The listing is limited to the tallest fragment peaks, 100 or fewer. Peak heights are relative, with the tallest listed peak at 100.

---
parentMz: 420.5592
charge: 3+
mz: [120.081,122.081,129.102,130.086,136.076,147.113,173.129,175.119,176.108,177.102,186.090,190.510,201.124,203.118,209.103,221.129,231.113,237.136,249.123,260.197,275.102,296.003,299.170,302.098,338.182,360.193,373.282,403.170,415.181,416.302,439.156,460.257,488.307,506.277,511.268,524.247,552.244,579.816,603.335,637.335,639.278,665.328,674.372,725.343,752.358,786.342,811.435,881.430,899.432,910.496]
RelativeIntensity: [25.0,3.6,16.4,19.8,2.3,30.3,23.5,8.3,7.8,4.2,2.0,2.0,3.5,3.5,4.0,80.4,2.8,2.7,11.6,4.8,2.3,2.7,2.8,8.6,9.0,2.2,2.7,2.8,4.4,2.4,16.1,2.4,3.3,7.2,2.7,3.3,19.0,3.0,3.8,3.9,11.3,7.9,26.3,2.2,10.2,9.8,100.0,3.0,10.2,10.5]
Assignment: TFTVHADDLIK - 99%
Chemical formula: C57H90N14O18
Matched intensity: 76%
Protein match: mitogen-activated protein kinase kinase (LOC113492124, A0A7E5VAE8)
Measured neutral mass: 1258.656 Da
Order not fixed by the main ion series: none
Assigned peaks:
147.113,y(1)+
260.197,y(2)+
373.282,y(3)+
488.307,y(4)+
603.335,y(5)+
674.372,y(6)+
811.435,y(7)+
910.496,y(8)+
506.277,y(9)++
579.816,y(10)++
249.123,b(2)+
129.102,y(1)-H2O+
130.086,y(1)-NH3+
231.113,b(2)-H2O+
221.129,a(2)+
173.129,internal TV-CO
201.124,internal TV
209.103,internal HA
237.136,internal VH
302.098,internal ADD
338.182,internal TVH
415.181,internal ADDL
439.156,internal HADD
120.081,Imm-F

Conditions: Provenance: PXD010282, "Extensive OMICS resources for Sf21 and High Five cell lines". Species listed for the study: Spodoptera frugiperda and Trichoplusia ni. Sample details: strain: High Five; material: cells; extract: tryptic peptides, high pH reversed-phase prefractionated; method: MaxQuant Andromeda peak list, HCD FTMS. Proteolysis was carried out with trypsin. Fragments with a clear isotope pattern were recalculated as singly charged ions.